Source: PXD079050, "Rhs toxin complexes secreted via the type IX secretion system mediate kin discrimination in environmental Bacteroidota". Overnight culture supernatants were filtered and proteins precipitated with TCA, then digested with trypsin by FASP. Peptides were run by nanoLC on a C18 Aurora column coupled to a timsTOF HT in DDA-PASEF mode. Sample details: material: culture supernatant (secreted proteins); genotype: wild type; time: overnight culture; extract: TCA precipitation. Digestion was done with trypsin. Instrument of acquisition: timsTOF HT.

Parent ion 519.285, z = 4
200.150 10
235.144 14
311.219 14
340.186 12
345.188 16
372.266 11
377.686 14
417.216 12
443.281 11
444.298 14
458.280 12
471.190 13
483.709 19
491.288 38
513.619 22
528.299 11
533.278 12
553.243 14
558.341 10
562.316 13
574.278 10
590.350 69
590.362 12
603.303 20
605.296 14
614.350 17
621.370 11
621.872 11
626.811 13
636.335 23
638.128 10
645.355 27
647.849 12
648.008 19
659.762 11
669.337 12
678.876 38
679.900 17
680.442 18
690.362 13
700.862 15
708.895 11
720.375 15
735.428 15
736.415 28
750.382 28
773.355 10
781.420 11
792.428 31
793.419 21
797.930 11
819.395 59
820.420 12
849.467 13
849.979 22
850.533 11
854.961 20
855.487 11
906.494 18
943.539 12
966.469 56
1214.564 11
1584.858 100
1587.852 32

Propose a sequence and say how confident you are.
VYNLDIN[+0.9840]GLKNALSN[+0.9840]APKK (very likely)

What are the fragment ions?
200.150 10 unknown
235.144 14 a2+
311.219 14 unknown
340.186 12 unknown
345.188 16 unknown
372.266 11 y3+
377.686 14 unknown
417.216 12 unknown
443.281 11 unknown
444.298 14 unknown
458.280 12 unknown
471.190 13 unknown
483.709 19 unknown
491.288 38 unknown
513.619 22 unknown
528.299 11 unknown
533.278 12 unknown
553.243 14 unknown
558.341 10 unknown
562.316 13 unknown
574.278 10 unknown
590.350 69 unknown
590.362 12 unknown
603.303 20 unknown
605.296 14 b5+
614.350 17 unknown
621.370 11 y12++
621.872 11 y12++ isotope
626.811 13 unknown
636.335 23 unknown
638.128 10 unknown
645.355 27 y6+
647.849 12 unknown
648.008 19 unknown
659.762 11 unknown
669.337 12 unknown
678.876 38 y13++
679.900 17 unknown
680.442 18 unknown
690.362 13 unknown
700.862 15 unknown
708.895 11 unknown
720.375 15 unknown
735.428 15 y14++
736.415 28 unknown
750.382 28 b14-NH3++
773.355 10 unknown
781.420 11 unknown
792.428 31 unknown
793.419 21 unknown
797.930 11 unknown
819.395 59 unknown
820.420 12 unknown
849.467 13 y16++
849.979 22 unknown
850.533 11 unknown
854.961 20 unknown
855.487 11 unknown
906.494 18 y17++
943.539 12 y9+
966.469 56 unknown
1214.564 11 unknown
1584.858 100 y15+
1587.852 32 unknown

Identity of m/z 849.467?
m/z 849.467: y16++, the last 16 residues (LDINGLKNALSNAPKK), charge 2+.

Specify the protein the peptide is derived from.
T9SS C-terminal target domain-containing protein (D1632_11050, A0A3M7LD22), residues 48 to 66 (other genes whose proteins hold it: 1).